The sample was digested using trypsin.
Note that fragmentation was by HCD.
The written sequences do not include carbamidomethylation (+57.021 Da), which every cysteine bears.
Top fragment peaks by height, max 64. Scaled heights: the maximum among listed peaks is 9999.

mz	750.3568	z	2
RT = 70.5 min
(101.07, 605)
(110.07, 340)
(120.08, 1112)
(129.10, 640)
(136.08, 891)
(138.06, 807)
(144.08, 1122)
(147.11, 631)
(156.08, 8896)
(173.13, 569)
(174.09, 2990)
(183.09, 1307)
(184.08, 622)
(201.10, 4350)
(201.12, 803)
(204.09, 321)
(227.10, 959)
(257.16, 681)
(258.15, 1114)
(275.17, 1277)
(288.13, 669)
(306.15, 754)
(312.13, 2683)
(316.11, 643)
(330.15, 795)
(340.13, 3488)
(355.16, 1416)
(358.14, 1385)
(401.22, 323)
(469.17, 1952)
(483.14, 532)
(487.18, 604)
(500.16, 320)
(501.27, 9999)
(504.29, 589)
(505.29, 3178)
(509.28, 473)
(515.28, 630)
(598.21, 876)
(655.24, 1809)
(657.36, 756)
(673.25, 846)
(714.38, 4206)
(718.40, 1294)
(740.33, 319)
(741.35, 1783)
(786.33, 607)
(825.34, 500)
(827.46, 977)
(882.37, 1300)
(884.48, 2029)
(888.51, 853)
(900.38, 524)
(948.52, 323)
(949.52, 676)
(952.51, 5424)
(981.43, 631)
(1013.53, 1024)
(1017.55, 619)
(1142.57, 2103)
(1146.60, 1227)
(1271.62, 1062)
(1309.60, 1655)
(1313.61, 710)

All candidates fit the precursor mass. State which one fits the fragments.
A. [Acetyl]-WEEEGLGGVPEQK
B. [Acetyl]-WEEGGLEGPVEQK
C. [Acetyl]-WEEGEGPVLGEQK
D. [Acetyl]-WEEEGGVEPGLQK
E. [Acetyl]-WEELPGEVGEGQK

A

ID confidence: near certain
What each peak is:
  101.07 imm Q
  129.10 y1-18
  147.11 y1
  201.10 a1
  227.10 internal PE
  257.16 y2-18
  258.15 y2-17
  275.17 y2
  316.11 internal EEG
  330.15 a2
  340.13 b2-18
  355.16 internal PEQ
  358.14 b2
  469.17 b3-18
  487.18 b3
  501.27 y4
  598.21 b4-18
  655.24 b5-18
  657.36 y6
  673.25 b5
  714.38 y7
  741.35 precursor-18^2
  786.33 b6
  825.34 b7-18
  827.46 y8
  882.37 b8-18
  884.48 y9
  900.38 b8
  981.43 b9-18
  1013.53 y10
  1142.57 y11
  1271.62 y12